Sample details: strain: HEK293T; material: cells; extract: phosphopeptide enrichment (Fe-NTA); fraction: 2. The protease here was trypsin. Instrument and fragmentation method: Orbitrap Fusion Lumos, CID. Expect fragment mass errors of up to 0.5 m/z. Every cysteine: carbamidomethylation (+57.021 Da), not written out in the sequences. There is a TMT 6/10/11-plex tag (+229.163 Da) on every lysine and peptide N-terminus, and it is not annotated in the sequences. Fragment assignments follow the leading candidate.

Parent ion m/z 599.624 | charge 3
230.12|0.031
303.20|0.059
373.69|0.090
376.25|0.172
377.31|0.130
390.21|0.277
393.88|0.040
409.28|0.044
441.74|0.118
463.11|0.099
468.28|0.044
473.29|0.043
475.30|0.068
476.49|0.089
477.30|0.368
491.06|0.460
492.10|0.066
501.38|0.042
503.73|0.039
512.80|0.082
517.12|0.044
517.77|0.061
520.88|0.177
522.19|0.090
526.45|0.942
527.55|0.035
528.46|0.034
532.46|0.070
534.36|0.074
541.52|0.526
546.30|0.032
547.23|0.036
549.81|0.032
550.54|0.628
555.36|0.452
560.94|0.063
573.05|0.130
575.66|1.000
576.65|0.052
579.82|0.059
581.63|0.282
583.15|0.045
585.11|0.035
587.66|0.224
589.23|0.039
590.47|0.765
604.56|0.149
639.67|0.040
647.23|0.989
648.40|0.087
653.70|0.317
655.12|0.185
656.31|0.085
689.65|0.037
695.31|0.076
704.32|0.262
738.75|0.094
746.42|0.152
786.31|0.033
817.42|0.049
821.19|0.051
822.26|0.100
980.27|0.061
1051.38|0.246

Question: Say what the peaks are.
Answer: 303.20 (y2), 390.21 (y3), 491.06 (y4), 590.47 (y5), 647.23 (y6), 746.42 (y7), 373.69 (y7²⁺), 817.42 (y8), 409.28 (y8²⁺), 522.19 (y10²⁺), 980.27 (b6), 1051.38 (b7), 526.45 (b7²⁺), 575.66 (b8²⁺), 604.56 (b9²⁺), 653.70 (b10²⁺), 704.32 (b11²⁺), 473.29 (y4-H2O), 477.30 (b7-H3PO4²⁺), 555.36 (b9-H3PO4²⁺), 738.75 (b12-H2O²⁺), 655.12 (y12²⁺ or b11-H3PO4²⁺), 492.10 (y4 13C), 648.40 (y6 13C)

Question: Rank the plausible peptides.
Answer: EEVS(ph)PEAVGVTSQR
Probability: 99%

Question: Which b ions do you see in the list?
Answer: b6, b7, b8, b9, b10 and b11.

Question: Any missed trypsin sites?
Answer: There are none.

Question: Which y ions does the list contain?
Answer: y2, y3, y4, y5, y6, y7, y8 and y10.

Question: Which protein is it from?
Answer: Transcription intermediary factor 1-alpha (TRIM24, O15164), residues 206 to 219.